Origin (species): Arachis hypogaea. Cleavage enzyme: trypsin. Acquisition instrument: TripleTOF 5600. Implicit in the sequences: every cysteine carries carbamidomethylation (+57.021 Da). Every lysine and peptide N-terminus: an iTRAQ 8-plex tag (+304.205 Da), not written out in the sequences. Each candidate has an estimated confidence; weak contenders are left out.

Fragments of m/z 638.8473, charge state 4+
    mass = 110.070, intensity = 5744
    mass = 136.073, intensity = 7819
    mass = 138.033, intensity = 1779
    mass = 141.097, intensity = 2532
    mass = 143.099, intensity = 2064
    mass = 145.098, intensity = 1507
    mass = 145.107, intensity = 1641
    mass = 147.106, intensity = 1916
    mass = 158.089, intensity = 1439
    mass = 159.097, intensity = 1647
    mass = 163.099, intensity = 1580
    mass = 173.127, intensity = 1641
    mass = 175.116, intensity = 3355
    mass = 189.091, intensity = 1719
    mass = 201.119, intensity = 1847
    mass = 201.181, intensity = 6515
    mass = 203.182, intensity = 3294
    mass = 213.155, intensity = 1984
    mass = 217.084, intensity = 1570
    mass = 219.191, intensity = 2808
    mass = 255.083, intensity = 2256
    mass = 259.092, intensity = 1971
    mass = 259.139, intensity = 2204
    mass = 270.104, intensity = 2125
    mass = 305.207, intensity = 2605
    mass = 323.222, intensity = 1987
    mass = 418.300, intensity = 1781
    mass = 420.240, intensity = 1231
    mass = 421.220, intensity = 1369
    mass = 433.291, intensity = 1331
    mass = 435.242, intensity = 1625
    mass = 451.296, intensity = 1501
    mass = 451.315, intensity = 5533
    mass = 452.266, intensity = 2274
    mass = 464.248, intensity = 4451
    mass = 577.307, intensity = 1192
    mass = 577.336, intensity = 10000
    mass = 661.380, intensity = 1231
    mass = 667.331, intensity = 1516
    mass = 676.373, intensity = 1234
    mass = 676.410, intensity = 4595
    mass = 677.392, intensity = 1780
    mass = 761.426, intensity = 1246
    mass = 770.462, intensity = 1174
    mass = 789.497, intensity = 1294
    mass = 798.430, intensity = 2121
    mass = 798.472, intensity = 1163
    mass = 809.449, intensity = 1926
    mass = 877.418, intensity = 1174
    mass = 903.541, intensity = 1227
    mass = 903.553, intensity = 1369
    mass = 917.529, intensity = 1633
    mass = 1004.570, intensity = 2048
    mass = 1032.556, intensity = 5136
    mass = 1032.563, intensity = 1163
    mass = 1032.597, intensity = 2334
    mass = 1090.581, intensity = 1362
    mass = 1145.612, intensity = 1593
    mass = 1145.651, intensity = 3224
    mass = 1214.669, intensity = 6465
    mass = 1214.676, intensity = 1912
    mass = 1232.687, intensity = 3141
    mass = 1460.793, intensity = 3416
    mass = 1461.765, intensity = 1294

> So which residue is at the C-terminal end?
That is arginine (R).

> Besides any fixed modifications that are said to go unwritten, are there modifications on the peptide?
Negative.

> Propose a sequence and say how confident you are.
RIEAEELSLDSSEIVITSTR (high)

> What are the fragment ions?
175.116 -> y1, 259.139 -> y2-NH3, 452.266 -> b5++, 464.248 -> y4, 577.336 -> y5, 676.410 -> y6, 789.497 -> y7, 1004.570 -> a6, 1032.563 -> b6, 1145.651 -> b7, 1214.669 -> b8-H2O, 1232.687 -> b8, 1460.793 -> b10

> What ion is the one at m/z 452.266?
m/z 452.266, ion b5++, the first 5 residues (RIEAE), charge 2+.

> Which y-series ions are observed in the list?
y1, y4, y5, y6 and y7.

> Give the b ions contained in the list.
b5, b6, b7, b8 and b10.

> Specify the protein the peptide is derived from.
Sucrose-phosphate synthase (Ahy_A01g001265, A0A445EMT6), residues 367 to 386; it is shared, with other genes numbering 1.